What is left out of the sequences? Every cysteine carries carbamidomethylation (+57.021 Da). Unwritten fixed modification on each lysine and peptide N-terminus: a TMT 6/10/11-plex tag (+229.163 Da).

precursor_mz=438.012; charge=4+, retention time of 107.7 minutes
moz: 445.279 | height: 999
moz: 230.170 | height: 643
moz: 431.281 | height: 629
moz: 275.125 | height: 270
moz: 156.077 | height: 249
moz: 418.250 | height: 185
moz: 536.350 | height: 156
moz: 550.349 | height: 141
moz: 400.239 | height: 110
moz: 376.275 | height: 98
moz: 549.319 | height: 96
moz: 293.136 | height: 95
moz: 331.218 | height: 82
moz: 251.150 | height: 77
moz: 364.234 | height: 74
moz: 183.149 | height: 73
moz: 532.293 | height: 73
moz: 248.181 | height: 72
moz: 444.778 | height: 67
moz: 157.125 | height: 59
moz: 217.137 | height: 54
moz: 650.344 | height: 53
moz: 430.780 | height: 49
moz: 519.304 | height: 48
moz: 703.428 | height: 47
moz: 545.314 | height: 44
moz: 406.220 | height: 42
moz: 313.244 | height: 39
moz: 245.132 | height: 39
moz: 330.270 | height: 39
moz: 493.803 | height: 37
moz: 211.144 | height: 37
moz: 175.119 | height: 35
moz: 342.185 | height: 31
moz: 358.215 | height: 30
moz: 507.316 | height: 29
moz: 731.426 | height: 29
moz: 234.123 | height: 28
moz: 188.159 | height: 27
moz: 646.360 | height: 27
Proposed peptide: TSNKPLMIIHH [99%]
Formula: C73[13C]8H135N19[15N]2O19S
Calculated mass: 1748.0173 Da
Share of listed intensity explained: 69%
Taxon: Homo sapiens
Neutral mass: 1748.019 Da
Termini: one end was not made by the enzyme
Assigned peaks:
- 156.077: y1
- 183.149: internal PL-28
- 211.144: internal PL
- 217.137: internal LM-28
- 230.170: intact tag
- 245.132: internal LM
- 251.150: internal IH
- 275.125: y2-18
- 293.136: y2
- 331.218: b1
- 342.185: internal PLM
- 358.215: internal LMI
- 364.234: internal IIH
- 400.239: b2-18
- 406.220: y3
- 418.250: b2
- 445.279: b4^2
- 493.803: b5^2
- 519.304: y4
- 532.293: b3
- 550.349: b6^2
- 650.344: y5

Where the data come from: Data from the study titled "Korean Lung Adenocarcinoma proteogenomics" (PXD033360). In terms of species, the sample is from Homo sapiens. The sample: material: lung tissue; clinical group: never-smoker lung adenocarcinoma without EGFR or ALK alteration; extract: tryptic peptides, high-pH reversed-phase fraction, global proteome; fraction: 20. Proteins were proteolysed with trypsin. Data were collected with HCD fragmentation on Q Exactive.